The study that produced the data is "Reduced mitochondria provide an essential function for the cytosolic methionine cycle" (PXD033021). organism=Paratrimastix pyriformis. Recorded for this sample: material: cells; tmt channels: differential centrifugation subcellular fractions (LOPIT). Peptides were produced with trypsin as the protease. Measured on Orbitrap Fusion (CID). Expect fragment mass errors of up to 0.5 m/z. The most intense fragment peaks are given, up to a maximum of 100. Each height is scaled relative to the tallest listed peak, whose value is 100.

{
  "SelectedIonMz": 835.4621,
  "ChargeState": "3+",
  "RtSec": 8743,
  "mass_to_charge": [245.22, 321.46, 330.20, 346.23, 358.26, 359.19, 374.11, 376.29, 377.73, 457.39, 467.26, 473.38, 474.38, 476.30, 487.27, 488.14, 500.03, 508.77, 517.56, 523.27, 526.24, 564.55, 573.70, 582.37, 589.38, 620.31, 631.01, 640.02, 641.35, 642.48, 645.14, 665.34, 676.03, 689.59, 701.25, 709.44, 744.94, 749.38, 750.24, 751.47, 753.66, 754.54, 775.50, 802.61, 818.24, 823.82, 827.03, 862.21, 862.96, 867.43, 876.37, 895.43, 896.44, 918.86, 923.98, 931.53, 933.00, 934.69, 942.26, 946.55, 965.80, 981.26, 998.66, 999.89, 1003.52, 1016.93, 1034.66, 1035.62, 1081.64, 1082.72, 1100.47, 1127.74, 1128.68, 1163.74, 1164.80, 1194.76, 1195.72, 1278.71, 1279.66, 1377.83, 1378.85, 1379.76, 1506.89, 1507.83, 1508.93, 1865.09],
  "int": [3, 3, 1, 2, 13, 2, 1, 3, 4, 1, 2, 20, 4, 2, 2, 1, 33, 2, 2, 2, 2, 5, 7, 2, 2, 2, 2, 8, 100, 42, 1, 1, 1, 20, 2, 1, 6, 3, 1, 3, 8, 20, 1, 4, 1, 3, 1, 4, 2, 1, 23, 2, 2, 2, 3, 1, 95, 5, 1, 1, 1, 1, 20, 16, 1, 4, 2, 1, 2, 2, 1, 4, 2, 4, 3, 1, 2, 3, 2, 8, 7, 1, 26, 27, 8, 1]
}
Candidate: [TMT6plex]-QVYELATEDVEPFLPAPK[TMT6plex]
Confidence: 99%
Modified residues: a TMT 6/10/11-plex tag on the N-terminus and a TMT 6/10/11-plex tag on K18
Calculated mass: 2503.3616 Da
Share of listed intensity explained: 67%
From protein: Uncharacterized protein (PAPYR_9879, A0ABQ8UB17)
Protein positions: 360-377
Protein's organism: Paratrimastix pyriformis
Annotated peaks: 321.46 y4++, 358.26 b1, 359.19 b1 iso1, 376.29 y1, 377.73 y5++, 473.38 y2, 474.38 y2 iso1, 500.03 y7++, 564.55 y8++, 582.37 b8++, 640.02 b9++, 641.35 y4, 642.48 y4 iso1, 689.59 b10++, 744.94 b11-H2O++, 749.38 b4, 750.24 b4 iso1, 753.66 b11++, 754.54 y5, 802.61 b12++, 876.37 b13++, 998.66 y7, 1034.66 b7, 1035.62 b7 iso1, 1127.74 y8, 1128.68 y8 iso1, 1163.74 b8, 1164.80 b8 iso1, 1278.71 b9, 1279.66 b9 iso1, 1377.83 b10, 1378.85 b10 iso1, 1506.89 b11, 1507.83 b11 iso1